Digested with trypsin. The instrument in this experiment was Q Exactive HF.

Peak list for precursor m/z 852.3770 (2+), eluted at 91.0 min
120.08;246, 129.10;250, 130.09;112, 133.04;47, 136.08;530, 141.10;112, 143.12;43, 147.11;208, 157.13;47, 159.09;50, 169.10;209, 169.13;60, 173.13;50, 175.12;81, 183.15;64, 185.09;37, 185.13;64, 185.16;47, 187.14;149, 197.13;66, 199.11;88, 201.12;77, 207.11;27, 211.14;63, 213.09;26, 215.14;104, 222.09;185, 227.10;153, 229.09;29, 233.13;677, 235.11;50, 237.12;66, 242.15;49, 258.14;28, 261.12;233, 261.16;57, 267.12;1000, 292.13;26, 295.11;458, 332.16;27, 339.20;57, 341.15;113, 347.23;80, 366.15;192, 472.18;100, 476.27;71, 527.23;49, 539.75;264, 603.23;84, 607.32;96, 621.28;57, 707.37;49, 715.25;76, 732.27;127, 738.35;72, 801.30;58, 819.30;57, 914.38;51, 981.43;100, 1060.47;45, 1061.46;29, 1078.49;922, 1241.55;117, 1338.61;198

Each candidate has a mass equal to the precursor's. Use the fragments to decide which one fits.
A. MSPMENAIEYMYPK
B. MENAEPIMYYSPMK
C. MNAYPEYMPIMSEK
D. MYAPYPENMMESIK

(D)

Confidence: confident
Annotation:
* 147.11 = y1
* 347.23 = y3
* 476.27 = y4
* 607.32 = y5
* 738.35 = y6
* 981.43 = y8
* 1078.49 = y9
* 539.75 = y9++
* 1241.55 = y10
* 621.28 = y10++
* 1338.61 = y11
* 295.11 = b2
* 366.15 = b3
* 129.10 = y1-H2O
* 130.09 = y1-NH3
* 1060.47 = y9-H2O
* 1061.46 = y9-NH3
* 267.12 = a2
* 141.10 = AP-CO internal
* 169.10 = AP internal
* 173.13 = SI-CO internal
* 199.11 = PE-CO internal
* 201.12 = SI internal
* 207.11 = YA-CO internal
* 227.10 = PE internal
* 233.13 = PY-CO internal
* 235.11 = YA internal
* 261.12 = PY internal
* 332.16 = YAP internal
* 341.15 = PEN internal
* 472.18 = PENM internal
* 603.23 = PENMM internal
* 732.27 = PENMME internal
* 136.08 = imm. Y